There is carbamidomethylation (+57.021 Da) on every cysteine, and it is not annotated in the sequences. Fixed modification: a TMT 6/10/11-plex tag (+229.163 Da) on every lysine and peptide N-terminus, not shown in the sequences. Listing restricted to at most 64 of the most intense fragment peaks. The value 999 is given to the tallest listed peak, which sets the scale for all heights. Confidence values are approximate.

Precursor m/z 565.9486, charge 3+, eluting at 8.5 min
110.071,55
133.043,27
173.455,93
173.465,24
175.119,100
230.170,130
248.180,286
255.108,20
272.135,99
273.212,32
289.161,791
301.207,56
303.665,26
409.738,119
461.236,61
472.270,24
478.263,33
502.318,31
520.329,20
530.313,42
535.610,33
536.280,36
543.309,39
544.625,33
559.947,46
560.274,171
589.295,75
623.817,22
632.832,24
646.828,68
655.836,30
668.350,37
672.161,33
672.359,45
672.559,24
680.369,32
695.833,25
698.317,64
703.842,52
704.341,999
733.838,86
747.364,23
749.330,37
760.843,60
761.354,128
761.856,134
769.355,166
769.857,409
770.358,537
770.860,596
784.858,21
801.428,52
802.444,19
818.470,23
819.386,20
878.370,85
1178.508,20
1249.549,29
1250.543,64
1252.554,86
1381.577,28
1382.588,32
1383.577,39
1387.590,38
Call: ACQCEGKDNR, confident, 99%
Monoisotopic mass: 1694.8234 Da | Error: +0.3 ppm | Intensity explained: 46% | Backbone bonds with an ion: 8 of 9 | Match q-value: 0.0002 | Order not fixed by the main ion series: G6-K7
Annotation: 133.04 [immonium C(cam)]; 175.12 [y1]; 230.17 [whole tag]; 272.14 [y2-NH3]; 273.21 [a1]; 289.16 [y2]; 301.21 [b1]; 409.74 [y5 2+]; 461.24 [b2]; 530.31 [internal GKD]; 559.95 [parent-H2O 3+]; 560.27 [parent-NH3 3+]; 589.30 [b3]; 646.83 [b7 2+]; 695.83 [b8-NH3 2+]; 698.32 [y9 2+]; 704.34 [b8 2+]; 749.33 [b4]; 818.47 [y5]; 878.37 [b5]

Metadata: Organism(s): Homo sapiens. Recorded for this sample: material: sperm from semen; clinical group: normal. The protein sample was treated with trypsin for digestion. Which instrument and fragmentation? Orbitrap Fusion and HCD.